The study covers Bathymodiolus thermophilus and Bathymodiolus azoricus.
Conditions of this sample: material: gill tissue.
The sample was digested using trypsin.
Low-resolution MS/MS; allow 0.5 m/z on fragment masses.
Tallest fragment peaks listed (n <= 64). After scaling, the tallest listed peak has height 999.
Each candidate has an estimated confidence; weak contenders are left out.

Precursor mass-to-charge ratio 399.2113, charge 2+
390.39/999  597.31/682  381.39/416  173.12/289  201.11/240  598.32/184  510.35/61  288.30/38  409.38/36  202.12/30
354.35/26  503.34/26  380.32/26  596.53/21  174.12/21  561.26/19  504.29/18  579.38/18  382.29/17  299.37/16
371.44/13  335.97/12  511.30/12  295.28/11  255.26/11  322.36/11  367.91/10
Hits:
- SLSTSFR - fairly high
PTMs: none | Backbone bonds with an ion: 3 of 6 | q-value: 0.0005 | Observed mass: 796.408 Da | Stretches of unproven order: S1-L2, S5-R7
Identified fragments: y3 +SFR = 409.38; y4 +T = 510.35; y5 +S = 597.31; b2 +SL = 201.11; b3 +S = 288.30; a2 = 173.12; prec-H2O^2 = 390.39; y4 13C = 511.30; y5 13C = 598.32